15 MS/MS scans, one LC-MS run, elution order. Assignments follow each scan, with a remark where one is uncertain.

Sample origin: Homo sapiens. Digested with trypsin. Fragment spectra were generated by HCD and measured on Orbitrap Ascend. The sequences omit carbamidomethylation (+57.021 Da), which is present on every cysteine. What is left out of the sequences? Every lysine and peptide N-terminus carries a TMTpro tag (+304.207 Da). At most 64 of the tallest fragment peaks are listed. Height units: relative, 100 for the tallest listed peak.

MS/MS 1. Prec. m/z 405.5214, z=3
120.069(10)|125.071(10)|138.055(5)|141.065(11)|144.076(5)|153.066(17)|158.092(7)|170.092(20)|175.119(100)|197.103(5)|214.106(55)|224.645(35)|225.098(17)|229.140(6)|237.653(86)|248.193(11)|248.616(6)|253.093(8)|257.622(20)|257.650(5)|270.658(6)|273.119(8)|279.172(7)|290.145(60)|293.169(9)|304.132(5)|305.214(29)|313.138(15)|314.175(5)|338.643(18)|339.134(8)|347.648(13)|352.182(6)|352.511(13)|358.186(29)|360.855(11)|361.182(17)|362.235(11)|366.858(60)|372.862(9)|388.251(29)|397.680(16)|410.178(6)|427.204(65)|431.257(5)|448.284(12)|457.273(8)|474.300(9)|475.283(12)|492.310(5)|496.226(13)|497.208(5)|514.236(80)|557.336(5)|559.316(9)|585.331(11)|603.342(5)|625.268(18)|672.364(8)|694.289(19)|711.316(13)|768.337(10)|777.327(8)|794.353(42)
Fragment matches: 175.12 (y1+); 290.15 (y2+); 427.20 (y3+); 214.11 (y3++); 514.24 (y4+); 257.62 (y4++); 158.09 (y1-NH3+); 273.12 (y2-NH3+); 410.18 (y3-NH3+); 496.23 (y4-H2O+); 497.21 (y4-NH3+); 248.62 (y4-H2O++); 625.27 (y5-NH3+); 313.14 (y5-NH3++); 711.32 (y6-H2O+); 475.28 (b2-H3PO4+); 603.34 (b3-H3PO4+); 372.86 (prec-H3PO4+++); 197.10 (int SH-CO); 225.10 (int SH); 253.09 (int HD); 305.21 (whole tag)
Possible peptides:
- T(+79.97)SQSHDR (prob. 50%)
- TS(+79.97)QSHDR (prob. 40%)
The peaks do not settle the modification site.
Species: Homo sapiens

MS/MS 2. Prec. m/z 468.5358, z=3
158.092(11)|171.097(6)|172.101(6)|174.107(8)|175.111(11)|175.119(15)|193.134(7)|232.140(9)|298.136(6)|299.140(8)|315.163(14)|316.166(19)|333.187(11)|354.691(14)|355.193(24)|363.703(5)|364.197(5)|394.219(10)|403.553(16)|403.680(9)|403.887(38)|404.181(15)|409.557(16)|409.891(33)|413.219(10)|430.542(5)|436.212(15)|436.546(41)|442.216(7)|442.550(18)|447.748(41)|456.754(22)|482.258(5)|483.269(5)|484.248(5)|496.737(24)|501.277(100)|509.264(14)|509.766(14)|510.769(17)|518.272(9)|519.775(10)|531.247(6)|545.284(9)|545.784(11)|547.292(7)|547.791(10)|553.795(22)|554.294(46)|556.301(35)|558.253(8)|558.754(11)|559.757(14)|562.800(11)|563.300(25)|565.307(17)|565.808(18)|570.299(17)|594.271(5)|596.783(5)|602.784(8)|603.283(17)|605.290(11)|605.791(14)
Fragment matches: no ion series assigned
Possible peptides: no confident match

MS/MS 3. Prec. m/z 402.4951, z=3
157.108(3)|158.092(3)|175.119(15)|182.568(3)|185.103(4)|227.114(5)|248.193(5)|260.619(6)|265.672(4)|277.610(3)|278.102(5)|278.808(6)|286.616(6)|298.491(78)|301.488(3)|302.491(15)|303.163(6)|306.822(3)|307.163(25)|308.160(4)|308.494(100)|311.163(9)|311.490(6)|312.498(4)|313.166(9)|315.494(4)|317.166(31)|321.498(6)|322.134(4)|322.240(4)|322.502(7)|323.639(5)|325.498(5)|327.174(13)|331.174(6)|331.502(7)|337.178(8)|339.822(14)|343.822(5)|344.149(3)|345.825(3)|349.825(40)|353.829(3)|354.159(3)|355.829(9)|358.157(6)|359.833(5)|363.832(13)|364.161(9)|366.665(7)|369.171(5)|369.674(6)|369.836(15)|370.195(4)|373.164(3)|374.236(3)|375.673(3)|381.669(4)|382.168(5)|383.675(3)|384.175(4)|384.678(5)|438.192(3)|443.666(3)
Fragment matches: no ion series assigned
Possible peptides: not identified

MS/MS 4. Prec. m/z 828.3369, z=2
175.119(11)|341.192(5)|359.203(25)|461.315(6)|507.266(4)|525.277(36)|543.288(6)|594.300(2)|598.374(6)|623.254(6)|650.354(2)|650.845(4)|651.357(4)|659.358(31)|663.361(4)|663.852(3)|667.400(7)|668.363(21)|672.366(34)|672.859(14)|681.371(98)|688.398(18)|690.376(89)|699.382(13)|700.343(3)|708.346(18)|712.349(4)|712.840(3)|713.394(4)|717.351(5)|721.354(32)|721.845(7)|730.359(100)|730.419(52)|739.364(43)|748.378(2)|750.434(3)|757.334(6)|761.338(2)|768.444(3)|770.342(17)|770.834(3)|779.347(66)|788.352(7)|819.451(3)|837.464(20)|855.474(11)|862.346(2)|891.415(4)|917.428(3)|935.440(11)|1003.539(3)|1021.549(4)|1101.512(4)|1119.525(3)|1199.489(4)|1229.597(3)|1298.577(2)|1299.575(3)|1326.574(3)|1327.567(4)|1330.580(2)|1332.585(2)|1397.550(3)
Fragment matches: no ion series assigned
Possible peptides: no peptide assigned

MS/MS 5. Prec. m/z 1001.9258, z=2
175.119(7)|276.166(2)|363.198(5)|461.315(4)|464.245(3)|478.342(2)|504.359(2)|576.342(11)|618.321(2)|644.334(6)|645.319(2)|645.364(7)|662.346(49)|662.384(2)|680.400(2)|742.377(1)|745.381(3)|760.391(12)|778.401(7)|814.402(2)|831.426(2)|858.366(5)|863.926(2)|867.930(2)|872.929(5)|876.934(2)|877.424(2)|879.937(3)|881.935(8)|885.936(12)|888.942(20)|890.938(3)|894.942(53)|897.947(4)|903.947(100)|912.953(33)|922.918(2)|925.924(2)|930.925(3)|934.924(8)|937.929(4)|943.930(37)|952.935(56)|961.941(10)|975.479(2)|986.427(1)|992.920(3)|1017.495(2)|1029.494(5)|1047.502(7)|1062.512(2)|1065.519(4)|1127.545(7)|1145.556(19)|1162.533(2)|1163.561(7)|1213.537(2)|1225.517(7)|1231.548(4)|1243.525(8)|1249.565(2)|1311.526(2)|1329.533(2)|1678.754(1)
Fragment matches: 175.12 (y1+); 276.17 (y2+); 363.20 (y3+); 464.25 (y4+); 662.35 (y6+); 461.32 (b1+); 576.34 (b2+); 858.37 (b4+); 986.43 (b6+); 644.33 (y6-H2O+); 645.32 (y6-NH3+); 745.38 (y7-H3PO4+); 1047.50 (y11-H3PO4+); 1162.53 (y12-H3PO4+); 1329.53 (y13-H3PO4+); 645.36 (b3-H3PO4+); 760.39 (b4-H3PO4+); 831.43 (b5-H3PO4+); 975.48 (b7-H3PO4+); 1062.51 (b8-H3PO4+); 1243.53 (b9-H3PO4+); 952.94 (prec-H3PO4++); 992.92 (prec-H2O++)
Possible peptides:
- RDS(+79.97)DAGSST(+79.97)PTTSTR (prob. 99%)
Modified residues: phosphorylation on S3 and phosphorylation on T9
Matched intensity: 34%
Species: Homo sapiens

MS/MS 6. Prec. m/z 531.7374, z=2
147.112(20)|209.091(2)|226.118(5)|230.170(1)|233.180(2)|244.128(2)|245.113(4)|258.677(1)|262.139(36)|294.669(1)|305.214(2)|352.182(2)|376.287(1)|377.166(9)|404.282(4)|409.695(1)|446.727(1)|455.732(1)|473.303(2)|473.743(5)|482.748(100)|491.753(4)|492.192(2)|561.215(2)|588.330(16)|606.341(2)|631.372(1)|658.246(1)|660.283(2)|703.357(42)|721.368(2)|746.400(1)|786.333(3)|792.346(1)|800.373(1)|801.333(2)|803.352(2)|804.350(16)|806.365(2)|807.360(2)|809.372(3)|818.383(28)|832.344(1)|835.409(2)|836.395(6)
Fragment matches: no ion series assigned
Possible peptides: no confident match

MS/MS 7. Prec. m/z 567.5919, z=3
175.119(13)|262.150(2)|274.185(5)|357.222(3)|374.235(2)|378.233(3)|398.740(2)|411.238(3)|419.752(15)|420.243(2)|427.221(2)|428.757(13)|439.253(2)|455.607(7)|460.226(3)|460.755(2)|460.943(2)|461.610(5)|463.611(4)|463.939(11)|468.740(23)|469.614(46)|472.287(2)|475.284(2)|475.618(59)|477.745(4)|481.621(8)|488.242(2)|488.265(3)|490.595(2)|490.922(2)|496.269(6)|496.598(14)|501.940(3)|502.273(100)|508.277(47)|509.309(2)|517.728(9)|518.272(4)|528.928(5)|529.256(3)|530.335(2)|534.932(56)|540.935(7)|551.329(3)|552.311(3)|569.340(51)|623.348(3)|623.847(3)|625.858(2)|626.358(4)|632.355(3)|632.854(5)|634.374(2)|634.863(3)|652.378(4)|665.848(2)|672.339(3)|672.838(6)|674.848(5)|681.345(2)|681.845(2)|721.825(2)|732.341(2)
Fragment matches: no ion series assigned
Possible peptides: no peptide assigned

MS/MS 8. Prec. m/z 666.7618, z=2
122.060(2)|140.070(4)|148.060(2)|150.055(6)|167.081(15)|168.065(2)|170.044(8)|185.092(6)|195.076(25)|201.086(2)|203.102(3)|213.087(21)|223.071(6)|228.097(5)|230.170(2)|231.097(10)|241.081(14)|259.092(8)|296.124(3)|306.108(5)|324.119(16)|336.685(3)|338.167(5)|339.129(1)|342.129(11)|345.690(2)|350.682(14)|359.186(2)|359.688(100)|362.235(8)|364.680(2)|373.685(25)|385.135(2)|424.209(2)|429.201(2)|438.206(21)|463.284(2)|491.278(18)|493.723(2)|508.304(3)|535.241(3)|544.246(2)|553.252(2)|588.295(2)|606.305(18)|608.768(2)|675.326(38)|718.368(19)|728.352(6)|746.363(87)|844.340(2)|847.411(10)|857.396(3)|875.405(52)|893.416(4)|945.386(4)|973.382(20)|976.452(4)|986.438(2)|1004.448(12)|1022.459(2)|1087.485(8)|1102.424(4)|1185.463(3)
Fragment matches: no ion series assigned
Possible peptides: unassigned

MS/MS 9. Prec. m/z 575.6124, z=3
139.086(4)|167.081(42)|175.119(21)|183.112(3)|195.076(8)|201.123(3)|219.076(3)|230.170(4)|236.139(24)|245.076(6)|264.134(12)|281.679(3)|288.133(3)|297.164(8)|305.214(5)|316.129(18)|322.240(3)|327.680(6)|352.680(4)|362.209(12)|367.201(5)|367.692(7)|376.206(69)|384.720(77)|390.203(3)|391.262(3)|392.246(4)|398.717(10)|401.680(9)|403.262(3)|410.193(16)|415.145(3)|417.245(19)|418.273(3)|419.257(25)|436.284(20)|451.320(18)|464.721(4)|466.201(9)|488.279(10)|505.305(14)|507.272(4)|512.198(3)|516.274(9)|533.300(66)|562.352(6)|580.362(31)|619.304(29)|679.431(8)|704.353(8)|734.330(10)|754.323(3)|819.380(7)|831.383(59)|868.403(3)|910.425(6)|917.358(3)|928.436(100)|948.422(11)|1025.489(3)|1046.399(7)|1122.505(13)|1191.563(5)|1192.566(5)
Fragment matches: 451.32 (y1+); 580.36 (y2+); 679.43 (y3+); 392.25 (b1+); 507.27 (b2+); 917.36 (b5+); 1046.40 (b6+); 562.35 (y2-H2O+); 281.68 (y2-H2O++); 704.35 (b4-H3PO4+); 819.38 (b5-H3PO4+); 948.42 (b6-H3PO4+); 305.21 (whole tag)
Possible peptides:
- SDS(+79.97)QDEVEK (prob. 90%)
Modified residues: phosphorylation on S3
Matched intensity: 12%
Species: Homo sapiens

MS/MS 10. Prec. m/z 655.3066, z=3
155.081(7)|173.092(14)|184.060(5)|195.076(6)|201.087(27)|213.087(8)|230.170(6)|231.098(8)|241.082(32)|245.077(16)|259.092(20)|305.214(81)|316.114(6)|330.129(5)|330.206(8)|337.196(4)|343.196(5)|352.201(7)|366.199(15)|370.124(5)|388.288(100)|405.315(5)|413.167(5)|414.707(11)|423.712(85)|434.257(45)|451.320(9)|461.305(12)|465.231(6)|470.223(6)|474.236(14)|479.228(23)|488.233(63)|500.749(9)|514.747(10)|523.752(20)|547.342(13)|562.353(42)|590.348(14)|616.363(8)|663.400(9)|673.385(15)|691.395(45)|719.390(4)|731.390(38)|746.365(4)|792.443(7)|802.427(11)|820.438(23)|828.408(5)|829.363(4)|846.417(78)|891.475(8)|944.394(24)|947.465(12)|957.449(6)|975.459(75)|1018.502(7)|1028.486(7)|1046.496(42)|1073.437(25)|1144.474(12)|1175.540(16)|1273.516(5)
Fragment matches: no ion series assigned
Possible peptides: not identified

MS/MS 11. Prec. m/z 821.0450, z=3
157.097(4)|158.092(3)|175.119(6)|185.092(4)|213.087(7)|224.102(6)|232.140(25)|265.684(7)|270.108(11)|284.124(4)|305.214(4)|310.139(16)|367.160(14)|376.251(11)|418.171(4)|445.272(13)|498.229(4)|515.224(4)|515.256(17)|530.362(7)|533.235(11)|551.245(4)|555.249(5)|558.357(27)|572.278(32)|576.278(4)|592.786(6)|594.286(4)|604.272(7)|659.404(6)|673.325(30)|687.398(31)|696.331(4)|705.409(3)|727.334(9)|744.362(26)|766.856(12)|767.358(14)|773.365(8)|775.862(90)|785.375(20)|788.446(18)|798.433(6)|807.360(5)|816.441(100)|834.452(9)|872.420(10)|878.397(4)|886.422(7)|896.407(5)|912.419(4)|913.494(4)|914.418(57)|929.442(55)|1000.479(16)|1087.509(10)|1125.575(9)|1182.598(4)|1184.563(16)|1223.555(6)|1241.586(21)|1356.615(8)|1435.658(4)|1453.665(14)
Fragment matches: no ion series assigned
Possible peptides: unassigned

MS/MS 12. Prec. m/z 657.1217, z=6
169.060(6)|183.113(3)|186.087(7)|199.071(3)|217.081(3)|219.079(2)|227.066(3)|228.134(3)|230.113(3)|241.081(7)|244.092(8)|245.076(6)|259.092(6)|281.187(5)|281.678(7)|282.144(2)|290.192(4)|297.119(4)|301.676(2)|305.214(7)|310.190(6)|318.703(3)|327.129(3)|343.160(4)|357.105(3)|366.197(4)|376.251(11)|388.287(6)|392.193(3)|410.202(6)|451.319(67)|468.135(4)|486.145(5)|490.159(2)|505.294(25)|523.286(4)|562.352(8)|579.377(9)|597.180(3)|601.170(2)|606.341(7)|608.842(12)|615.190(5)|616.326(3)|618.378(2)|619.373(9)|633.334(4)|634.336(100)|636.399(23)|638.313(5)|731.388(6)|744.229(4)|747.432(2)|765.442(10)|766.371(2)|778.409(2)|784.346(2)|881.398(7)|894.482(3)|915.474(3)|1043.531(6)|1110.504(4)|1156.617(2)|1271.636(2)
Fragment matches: 451.32 (y1+); 579.38 (y2+); 290.19 (y2++); 636.40 (y3+); 318.70 (y3++); 765.44 (y4+); 894.48 (y5+); 376.25 (b1+); 505.29 (b2+); 634.34 (b3+); 731.39 (b4+); 915.47 (b6+); 1043.53 (b7+); 1156.62 (b8+); 1271.64 (b9+); 562.35 (y2-NH3+); 281.68 (y2-NH3++); 619.37 (y3-NH3+); 310.19 (y3-NH3++); 747.43 (y4-H2O+); 616.33 (b3-H2O+); 606.34 (a3+); 186.09 (int GQ); 199.07 (int DT-H2O); 217.08 (int DT); 227.07 (int DE-H2O); 228.13 (int QV); 230.11 (int TQ); 241.08 (int EE-H2O); 244.09 (int DQ); 245.08 (int DE); 259.09 (int EE); 282.14 (int PPS); 343.16 (int VQD); 410.20 (int PPSQ); 490.16 (int QDMD); 523.29 (int PPSQL); 638.31 (int PPSQLD); 305.21 (whole tag)
Possible peptides:
- AEEPPSQLDQDTQVQDMDEGS(+79.97)DDEEEGQK (prob. 55%)
- AEEPPSQLDQDT(+79.97)QVQDMDEGSDDEEEGQK (prob. 30%)
The peaks do not settle the modification site.
Species: Homo sapiens

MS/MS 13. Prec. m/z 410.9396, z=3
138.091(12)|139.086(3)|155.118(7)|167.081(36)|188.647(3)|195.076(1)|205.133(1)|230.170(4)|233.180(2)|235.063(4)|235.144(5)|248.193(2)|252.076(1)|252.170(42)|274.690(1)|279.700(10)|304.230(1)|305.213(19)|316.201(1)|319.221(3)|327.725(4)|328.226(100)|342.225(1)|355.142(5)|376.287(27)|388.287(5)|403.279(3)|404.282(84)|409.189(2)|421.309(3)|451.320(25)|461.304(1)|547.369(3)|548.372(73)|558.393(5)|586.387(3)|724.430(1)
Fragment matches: no ion series assigned
Possible peptides: no confident match

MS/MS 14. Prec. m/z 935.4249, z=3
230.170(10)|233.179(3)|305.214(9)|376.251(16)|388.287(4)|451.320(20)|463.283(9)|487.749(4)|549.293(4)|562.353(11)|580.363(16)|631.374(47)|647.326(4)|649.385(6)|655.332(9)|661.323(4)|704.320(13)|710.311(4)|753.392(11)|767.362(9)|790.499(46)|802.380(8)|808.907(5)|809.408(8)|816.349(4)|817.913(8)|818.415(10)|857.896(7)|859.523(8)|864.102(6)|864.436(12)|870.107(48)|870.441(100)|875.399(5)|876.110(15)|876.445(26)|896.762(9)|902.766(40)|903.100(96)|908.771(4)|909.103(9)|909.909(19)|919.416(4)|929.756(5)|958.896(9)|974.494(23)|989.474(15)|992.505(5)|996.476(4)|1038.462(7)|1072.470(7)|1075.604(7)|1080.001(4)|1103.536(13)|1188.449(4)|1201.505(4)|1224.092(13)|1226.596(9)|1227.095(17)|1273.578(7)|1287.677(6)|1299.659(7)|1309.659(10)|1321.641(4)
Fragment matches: no ion series assigned
Possible peptides: no confident match

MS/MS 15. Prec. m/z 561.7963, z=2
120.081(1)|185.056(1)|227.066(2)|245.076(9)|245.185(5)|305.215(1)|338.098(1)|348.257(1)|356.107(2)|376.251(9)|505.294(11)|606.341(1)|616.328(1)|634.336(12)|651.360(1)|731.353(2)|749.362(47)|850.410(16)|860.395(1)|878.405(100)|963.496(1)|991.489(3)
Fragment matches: no ion series assigned
Possible peptides: no reliable match